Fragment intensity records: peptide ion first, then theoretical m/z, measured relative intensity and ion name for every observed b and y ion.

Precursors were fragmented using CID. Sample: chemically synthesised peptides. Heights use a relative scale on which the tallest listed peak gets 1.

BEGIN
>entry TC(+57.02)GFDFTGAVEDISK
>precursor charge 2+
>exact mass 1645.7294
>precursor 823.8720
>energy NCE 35
              m/z RelativeIntensity             label
          234.145             0.025               y2+
          262.086             0.091               b2+
          319.107             0.060               b3+
          347.229             0.091               y3+
          460.240             0.001              y9++
          462.256             0.183               y4+
          466.175             0.091               b4+
          533.774             0.001             y10++
          581.202             0.284               b5+
          591.288             0.376             y11++
          591.298             0.376               y5+
          690.367             0.386               y6+
          693.333             0.026             y13++
          728.271             0.182               b6+
          761.404             0.154               y7+
          773.348             0.099             y14++
          818.425             0.104               y8+
          829.319             0.012               b7+
          886.340             0.031               b8+
          919.473             1.000               y9+
          957.377             0.111               b9+
         1056.446             0.201              b10+
         1066.542             0.789              y10+
         1181.568             0.833              y11+
         1185.488             0.112              b11+
         1300.515             0.131              b12+
         1328.637             0.231              y12+
         1385.658             0.871              y13+
         1413.599             0.163              b13+
         1500.631             0.073              b14+
         1545.689             0.003              y14+
END

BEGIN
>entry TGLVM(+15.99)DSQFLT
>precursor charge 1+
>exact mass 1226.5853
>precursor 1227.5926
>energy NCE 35
              m/z RelativeIntensity             label
          371.229             0.005               b4+
          380.218             0.001               y3+
          508.277             0.004               y4+
          518.264             0.021               b5+
          595.309             0.005               y5+
          633.291             0.103               b6+
          710.336             0.011               y6+
          720.323             0.061               b7+
          848.382             0.221               b8+
          857.371             0.093               y7+
          956.439             0.058               y8+
          995.450             0.562               b9+
         1069.523             0.021               y9+
         1108.534             1.000              b10+
         1126.545             0.040              y10+
END

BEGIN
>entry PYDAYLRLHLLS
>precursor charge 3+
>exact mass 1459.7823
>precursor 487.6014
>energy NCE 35
              m/z RelativeIntensity             label
          219.134             0.062               y2+
          235.142             0.003              y4++
          261.123             0.040               b2+
          332.218             0.017               y3+
          376.150             0.047               b3+
          426.277             0.015              y7++
          440.222             0.022              b7++
          447.187             0.029               b4+
          469.277             0.177               y4+
          496.764             0.010              b8++
          507.808             0.007              y8++
          543.327             0.068              y9++
          565.293             0.807              b9++
          582.361             0.012               y5+
          600.840             0.197             y10++
          610.251             0.019               b5+
          621.835             1.000             b10++
          678.377             0.154             b11++
          682.372             0.291             y11++
          723.335             0.004               b6+
          738.462             0.008               y6+
          851.546             0.009               y7+
          879.436             0.015               b7+
          992.520             0.020               b8+
         1014.609             0.003               y8+
         1085.647             0.001               y9+
         1129.579             0.005               b9+
         1242.663             0.001              b10+
END

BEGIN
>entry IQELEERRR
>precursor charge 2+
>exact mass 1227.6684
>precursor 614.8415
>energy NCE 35
              m/z RelativeIntensity             label
          175.119             0.111               y1+
          242.150             0.032               b2+
          308.686             0.113              y4++
          331.220             0.040               y2+
          371.193             0.040               b3+
          373.207             0.009              y5++
          429.749             0.289              y6++
          484.277             0.035               b4+
          487.321             0.363               y3+
          494.270             0.069              y7++
          527.786             0.073              b8++
          558.299             0.049              y8++
          742.362             0.100               b6+
          745.406             0.011               y5+
          858.490             0.009               y6+
          898.463             0.105               b7+
          987.533             0.005               y7+
         1054.564             1.000               b8+
END

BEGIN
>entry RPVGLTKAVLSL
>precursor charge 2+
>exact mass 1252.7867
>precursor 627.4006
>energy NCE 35
              m/z RelativeIntensity             label
          219.134             0.103               y2+
          254.161             0.091               b2+
          332.218             0.071               y3+
          353.230             0.162               b3+
          366.237             0.007              y7++
          376.742             0.069              b7++
          410.251             0.066               b4+
          412.261             0.384              b8++
          431.286             0.034               y4+
          451.289             0.038              y9++
          461.795             0.461              b9++
          500.824             0.030             y10++
          502.324             0.028               y5+
          518.337             1.000             b10++
          523.335             0.421               b5+
          549.350             0.018             y11++
          561.853             0.818             b11++
          624.383             0.001               b6+
          630.419             0.002               y6+
          731.466             0.031               y7+
          752.478             0.438               b7+
          823.515             0.321               b8+
          844.550             0.004               y8+
          901.572             0.017               y9+
          922.583             0.558               b9+
         1000.640             0.015              y10+
         1035.667             0.117              b10+
         1097.693             0.073              y11+
         1122.699             0.008              b11+
END

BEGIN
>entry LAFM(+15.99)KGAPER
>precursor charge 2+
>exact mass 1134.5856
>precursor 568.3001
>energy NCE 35
              m/z RelativeIntensity             label
          175.119             0.069               y1+
          185.128             0.030               b2+
          265.140             0.002              y5++
          304.162             0.024               y2+
          304.167             0.024              b5++
          329.188             0.023              y6++
          332.197             0.103               b3+
          368.197             0.010              b7++
          401.214             0.347               y3+
          402.705             0.203              y7++
          416.723             0.026              b8++
          472.251             0.170               y4+
          476.239             0.924              y8++
          479.232             0.248               b4+
          481.244             0.037              b9++
          511.758             0.359              y9++
          529.273             1.000               y5+
          607.327             0.104               b5+
          657.368             0.383               y6+
          664.349             0.063               b6+
          735.386             0.229               b7+
          804.403             0.138               y7+
          832.439             0.022               b8+
          951.472             0.079               y8+
          961.481             0.128               b9+
         1022.509             0.009               y9+
END

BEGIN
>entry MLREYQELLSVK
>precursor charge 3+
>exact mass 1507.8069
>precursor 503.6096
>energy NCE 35
              m/z RelativeIntensity             label
          147.113             0.013               y1+
          167.110             0.004              y3++
          201.120             0.016              b3++
          223.652             0.002              y4++
          245.132             0.063               b2+
          246.181             0.033               y2+
          265.641             0.013              b4++
          280.194             0.033              y5++
          333.213             0.329               y3+
          344.716             0.013              y6++
          347.173             0.067              b5++
          401.233             0.064               b3+
          408.745             0.047              y7++
          411.202             0.434              b6++
          446.297             0.474               y4+
          475.724             0.368              b7++
          490.277             0.023              y8++
          530.276             0.038               b4+
          532.266             0.298              b8++
          559.381             0.444               y5+
          588.808             0.101              b9++
          632.848             0.779             y10++
          688.424             0.750               y6+
          689.390             1.000             y11++
          693.339             0.107               b5+
          816.483             0.083               y7+
          821.397             0.078               b6+
          950.440             0.089               b7+
          979.546             0.005               y8+
         1063.524             0.020               b8+
         1176.608             0.001               b9+
         1263.640             0.002              b10+
         1264.690             0.001              y10+
END

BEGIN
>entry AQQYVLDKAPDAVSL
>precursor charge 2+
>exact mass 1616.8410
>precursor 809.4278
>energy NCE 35
              m/z RelativeIntensity             label
          318.202             0.021               y3+
          328.162             0.027               b3+
          389.239             0.008               y4+
          458.243             0.002              y9++
          491.225             0.054               b4+
          504.266             0.009               y5+
          509.272             0.006              b9++
          557.798             0.004             b10++
          564.319             0.004             y11++
          590.293             0.138               b5+
          601.319             0.312               y6+
          615.312             0.056             b11++
          650.830             0.490             b12++
          672.356             0.092               y7+
          700.364             1.000             b13++
          703.377             0.130               b6+
          709.880             0.063             y13++
          743.880             0.346             b14++
          800.451             0.108               y8+
          818.404             0.066               b7+
          915.478             0.167               y9+
          946.499             0.108               b8+
         1017.536             0.477               b9+
         1028.562             0.225              y10+
         1114.589             0.009              b10+
         1127.631             0.086              y11+
         1229.616             0.036              b11+
         1290.694             0.047              y12+
         1300.653             0.105              b12+
         1399.722             0.077              b13+
         1418.753             0.020              y13+
         1486.754             0.001              b14+
END